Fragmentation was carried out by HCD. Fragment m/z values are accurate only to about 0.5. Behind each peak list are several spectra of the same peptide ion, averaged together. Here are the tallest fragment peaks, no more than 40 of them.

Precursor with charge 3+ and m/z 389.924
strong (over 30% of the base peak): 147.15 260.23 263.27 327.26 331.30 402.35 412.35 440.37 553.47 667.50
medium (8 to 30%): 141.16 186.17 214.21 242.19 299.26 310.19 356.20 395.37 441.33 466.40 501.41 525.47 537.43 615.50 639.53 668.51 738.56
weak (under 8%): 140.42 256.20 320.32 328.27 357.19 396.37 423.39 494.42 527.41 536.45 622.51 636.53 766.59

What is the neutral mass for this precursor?
Applying (m/z − 1.00728) × 3 yields 1166.750 Da.

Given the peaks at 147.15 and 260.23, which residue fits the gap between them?
The residue mass of leucine or isoleucine (L/I) is 113.08, which matches the gap of 113.08.

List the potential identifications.
LRGILNVAAIK
Posterior probability: 0.99
Lower-ranked matches: none found

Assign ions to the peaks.
mz,ion
147.15,y(1)
260.23,y(2)
331.30,y(3)
402.35,y(4)
501.41,y(5)
615.50,y(6)
327.26,b(3)
440.37,b(4)
553.47,b(5)
667.50,b(6)
766.59,b(7)
310.19,b(3)-NH3
423.39,b(4)-NH3
536.45,b(5)-NH3
299.26,a(3)
441.33,b(4) iso1
668.51,b(6) iso1

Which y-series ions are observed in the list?
y1, y2, y3, y4, y5 and y6.